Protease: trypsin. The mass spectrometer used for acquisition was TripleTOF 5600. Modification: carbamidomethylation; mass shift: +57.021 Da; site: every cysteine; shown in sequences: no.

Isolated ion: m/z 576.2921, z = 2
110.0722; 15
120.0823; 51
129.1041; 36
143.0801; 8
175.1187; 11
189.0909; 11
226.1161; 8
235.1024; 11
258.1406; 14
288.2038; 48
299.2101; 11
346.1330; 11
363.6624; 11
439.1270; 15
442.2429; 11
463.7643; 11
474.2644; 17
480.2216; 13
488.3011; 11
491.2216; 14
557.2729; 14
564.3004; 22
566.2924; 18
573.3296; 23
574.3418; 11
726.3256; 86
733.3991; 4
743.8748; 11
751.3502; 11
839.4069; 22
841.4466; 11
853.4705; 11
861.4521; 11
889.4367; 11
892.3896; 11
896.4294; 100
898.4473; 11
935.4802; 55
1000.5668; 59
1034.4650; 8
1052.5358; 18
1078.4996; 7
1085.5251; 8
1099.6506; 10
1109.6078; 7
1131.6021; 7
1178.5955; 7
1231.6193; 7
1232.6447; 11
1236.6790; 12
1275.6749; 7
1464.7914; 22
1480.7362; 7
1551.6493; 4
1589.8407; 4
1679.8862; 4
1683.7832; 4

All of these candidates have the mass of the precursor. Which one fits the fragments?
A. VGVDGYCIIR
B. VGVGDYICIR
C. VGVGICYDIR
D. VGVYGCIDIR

C fits best. A count of matched b and y ions gives 4 for A, 5 for B, 7 for C and 4 for D.

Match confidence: 90%
Ions assigned: y1 at 175.1187, y2 at 288.2038, y4 at 566.2924, y5 at 726.3256, y5++ at 363.6624, y6 at 839.4069, y7 at 896.4294, a2 at 129.1041, internal-CYD at 439.1270